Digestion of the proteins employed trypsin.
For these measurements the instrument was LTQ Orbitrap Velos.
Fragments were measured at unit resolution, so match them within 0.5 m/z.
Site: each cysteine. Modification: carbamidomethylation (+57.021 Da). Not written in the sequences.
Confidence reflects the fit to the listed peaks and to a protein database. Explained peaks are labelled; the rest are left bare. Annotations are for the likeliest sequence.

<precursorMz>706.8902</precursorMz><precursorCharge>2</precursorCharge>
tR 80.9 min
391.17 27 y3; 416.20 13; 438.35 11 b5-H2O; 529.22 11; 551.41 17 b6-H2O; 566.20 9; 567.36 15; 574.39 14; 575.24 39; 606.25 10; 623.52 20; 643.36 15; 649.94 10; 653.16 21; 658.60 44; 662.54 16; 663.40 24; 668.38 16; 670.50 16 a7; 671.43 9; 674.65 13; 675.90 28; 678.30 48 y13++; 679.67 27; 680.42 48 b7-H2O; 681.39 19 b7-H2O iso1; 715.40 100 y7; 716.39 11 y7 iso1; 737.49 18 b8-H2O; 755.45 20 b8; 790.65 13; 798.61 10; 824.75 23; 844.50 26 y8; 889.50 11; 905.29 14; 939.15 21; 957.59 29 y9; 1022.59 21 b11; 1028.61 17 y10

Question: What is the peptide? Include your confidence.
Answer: GTILALEGPGISER
Probability: 0.99

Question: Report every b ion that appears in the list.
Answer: b8 and b11.